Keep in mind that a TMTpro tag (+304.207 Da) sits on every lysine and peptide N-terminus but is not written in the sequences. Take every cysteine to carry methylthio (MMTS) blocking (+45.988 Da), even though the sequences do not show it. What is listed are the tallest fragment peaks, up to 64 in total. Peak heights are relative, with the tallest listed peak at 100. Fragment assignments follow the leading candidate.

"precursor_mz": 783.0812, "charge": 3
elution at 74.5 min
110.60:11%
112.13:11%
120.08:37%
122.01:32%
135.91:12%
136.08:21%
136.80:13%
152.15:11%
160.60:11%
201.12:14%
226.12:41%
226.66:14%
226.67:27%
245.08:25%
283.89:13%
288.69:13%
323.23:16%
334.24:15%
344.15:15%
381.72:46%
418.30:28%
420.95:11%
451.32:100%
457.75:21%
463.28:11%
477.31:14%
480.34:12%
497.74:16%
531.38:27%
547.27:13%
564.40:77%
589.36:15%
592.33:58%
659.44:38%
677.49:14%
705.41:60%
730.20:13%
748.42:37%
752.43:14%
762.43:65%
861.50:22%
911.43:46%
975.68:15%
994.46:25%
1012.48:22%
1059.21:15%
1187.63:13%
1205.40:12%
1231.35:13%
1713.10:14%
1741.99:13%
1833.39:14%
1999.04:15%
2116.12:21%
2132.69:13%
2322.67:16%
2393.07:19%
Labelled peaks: 451.32 -> y1+, 564.40 -> y2+, 677.49 -> y3+, 463.28 -> b2+, 592.33 -> b3+, 705.41 -> b4+, 762.43 -> b5+, 911.43 -> b6+, 1012.48 -> b7+, 994.46 -> b7-H2O+, 344.15 -> int. VDE
Ranked matches:
  SAELGCTVDEVESLIK	99%
PTMs: only the fixed ones
Theoretical neutral mass: 2346.2308 Da
Mass error: -3.8 ppm
Explained intensity: 37%
Bond coverage: 9 of 15
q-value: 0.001
Protein match: Spectrin beta chain, non-erythrocytic 2 (SPTBN2, O15020)

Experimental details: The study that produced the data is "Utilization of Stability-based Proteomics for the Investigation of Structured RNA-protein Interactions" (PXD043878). The sample is from Homo sapiens. Experimental condition: strain: LNCaP; material: nuclear lysate. Peptides were generated by digestion with trypsin. Measured on Orbitrap Exploris 480 (HCD).